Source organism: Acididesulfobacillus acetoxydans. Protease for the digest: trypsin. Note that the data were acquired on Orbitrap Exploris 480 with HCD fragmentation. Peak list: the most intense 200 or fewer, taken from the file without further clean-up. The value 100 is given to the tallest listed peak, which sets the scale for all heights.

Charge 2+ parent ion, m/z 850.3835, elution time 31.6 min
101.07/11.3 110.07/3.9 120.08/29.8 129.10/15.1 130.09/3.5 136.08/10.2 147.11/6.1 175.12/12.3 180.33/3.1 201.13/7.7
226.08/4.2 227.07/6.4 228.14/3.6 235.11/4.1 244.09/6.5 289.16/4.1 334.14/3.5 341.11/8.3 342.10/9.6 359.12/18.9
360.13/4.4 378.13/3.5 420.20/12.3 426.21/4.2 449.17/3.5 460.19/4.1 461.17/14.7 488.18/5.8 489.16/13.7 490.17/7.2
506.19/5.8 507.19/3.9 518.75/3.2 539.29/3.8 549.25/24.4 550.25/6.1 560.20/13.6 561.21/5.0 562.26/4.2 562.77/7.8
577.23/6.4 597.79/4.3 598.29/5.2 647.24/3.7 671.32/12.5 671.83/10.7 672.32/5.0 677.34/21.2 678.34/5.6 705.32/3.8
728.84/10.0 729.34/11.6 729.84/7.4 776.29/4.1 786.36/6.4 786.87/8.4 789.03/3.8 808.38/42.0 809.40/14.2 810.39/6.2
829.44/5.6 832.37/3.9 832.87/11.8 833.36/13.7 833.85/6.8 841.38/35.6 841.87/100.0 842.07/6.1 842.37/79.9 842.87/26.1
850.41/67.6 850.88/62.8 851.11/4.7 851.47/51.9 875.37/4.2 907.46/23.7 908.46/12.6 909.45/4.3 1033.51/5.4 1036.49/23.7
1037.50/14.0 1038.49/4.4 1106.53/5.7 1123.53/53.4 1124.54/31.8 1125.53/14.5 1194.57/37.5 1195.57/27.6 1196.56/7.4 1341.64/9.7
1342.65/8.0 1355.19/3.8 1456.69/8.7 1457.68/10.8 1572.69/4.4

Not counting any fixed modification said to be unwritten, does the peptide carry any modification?
No, none to report.

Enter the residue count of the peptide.
Peptide length = 14 residues.

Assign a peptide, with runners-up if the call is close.
QDDFASEVMKEMNR (prob. 99%)

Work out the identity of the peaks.
175.12 -> y1; 289.16 -> y2; 420.20 -> y3; 549.25 -> y4; 677.34 -> y5; 808.38 -> y6; 907.46 -> y7; 1036.49 -> y8; 518.75 -> y8++; 1123.53 -> y9; 562.26 -> y9++; 1194.57 -> y10; 597.79 -> y10++; 1341.64 -> y11; 671.32 -> y11++; 728.84 -> y12++; 244.09 -> b2; 359.12 -> b3; 506.19 -> b4; 577.23 -> b5; 226.08 -> b2-H2O; 227.07 -> b2-NH3; 341.11 -> b3-H2O; 342.10 -> b3-NH3; 488.18 -> b4-H2O; 489.16 -> b4-NH3; 560.20 -> b5-NH3; 647.24 -> b6-NH3; 101.07 -> a1; 841.38 -> precursor-H2O++; 841.87 -> precursor-NH3++; 334.14 -> internal DFA; 378.13 -> internal DDF; 449.17 -> internal DDFA; 120.08 -> immonium F; 360.13 -> b3 isotope; 490.17 -> b4-NH3 isotope; 507.19 -> b4 isotope; 550.25 -> y4 isotope; 561.21 -> b5-NH3 isotope; 598.29 -> y10++ isotope; 671.83 -> y11++ isotope; 678.34 -> y5 isotope; 729.34 -> y12++ isotope; 729.84 -> y12++ 2nd isotope; 842.37 -> precursor-NH3++ isotope; 842.87 -> precursor-NH3++ 2nd isotope; 908.46 -> y7 isotope; 1037.50 -> y8 isotope; 1124.54 -> y9 isotope; 1195.57 -> y10 isotope; 1342.65 -> y11 isotope

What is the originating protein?
Elongation factor Ts (tsf, A0A8S0WQD7), residues 204 to 217.

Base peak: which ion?
The signal at m/z 841.87 is annotated precursor-NH3++: the whole peptide after loss of ammonia.

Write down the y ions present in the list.
y1, y2, y3, y4, y5, y6, y7, y8, y9, y10, y11 and y12.

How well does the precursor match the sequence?
The theoretical m/z is 850.3744, which gives an error of +10.8 ppm.